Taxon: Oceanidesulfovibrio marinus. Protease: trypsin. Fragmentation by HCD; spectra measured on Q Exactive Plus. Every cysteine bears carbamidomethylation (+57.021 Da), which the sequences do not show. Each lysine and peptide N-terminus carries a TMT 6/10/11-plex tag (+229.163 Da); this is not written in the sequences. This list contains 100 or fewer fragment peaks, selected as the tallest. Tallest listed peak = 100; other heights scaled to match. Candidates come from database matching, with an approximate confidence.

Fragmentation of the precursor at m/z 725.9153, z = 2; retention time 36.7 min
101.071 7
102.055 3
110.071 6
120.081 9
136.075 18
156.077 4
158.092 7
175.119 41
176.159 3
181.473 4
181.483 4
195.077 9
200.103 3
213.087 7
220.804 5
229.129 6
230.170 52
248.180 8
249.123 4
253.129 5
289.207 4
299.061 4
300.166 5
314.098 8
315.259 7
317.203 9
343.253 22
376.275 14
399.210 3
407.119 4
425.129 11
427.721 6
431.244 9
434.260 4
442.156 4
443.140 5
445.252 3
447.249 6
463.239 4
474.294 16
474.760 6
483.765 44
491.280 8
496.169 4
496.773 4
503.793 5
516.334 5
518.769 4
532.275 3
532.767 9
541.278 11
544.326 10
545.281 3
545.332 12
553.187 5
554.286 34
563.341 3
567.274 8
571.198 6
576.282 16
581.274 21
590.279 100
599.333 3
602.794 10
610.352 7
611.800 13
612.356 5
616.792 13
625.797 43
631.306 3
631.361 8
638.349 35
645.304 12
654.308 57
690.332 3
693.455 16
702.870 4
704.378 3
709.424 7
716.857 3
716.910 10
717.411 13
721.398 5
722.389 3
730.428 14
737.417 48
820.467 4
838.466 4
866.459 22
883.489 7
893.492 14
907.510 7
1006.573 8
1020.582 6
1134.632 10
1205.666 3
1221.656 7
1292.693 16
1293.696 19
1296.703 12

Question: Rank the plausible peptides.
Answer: SNLSVYLQAAR (prob. 99%)

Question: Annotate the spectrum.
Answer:
| m/z | ion |
|---|---|
| 101.071 | Q immonium |
| 136.075 | Y immonium |
| 158.092 | y1-NH3 |
| 175.119 | y1 |
| 229.129 | y2-NH3 |
| 230.170 | intact tag |
| 289.207 | a1 |
| 300.166 | y3-NH3 |
| 317.203 | b1 |
| 431.244 | b2 |
| 445.252 | y4 |
| 516.334 | a3 |
| 544.326 | b3 |
| 631.361 | b4 |
| 704.378 | y6-NH3 |
| 716.910 | precursor-H2O++ |
| 717.411 | precursor-H2O++ isotope |
| 721.398 | y6 |
| 730.428 | b5 |
| 820.467 | y7 |
| 893.492 | b6 |
| 1006.573 | b7 |
| 1020.582 | y9 |
| 1134.632 | b8 |
| 1205.666 | b9 |

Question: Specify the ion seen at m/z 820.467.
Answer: You are looking at y7 at m/z 820.467, which corresponds to the last 7 residues (VYLQAAR), charge 1+.

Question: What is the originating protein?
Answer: Holliday junction branch migration complex subunit RuvB (ruvB, A0A6P1ZI36), residues 27 to 37.

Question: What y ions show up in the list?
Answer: y1, y4, y6, y7 and y9.

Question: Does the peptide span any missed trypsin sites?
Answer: No missed sites.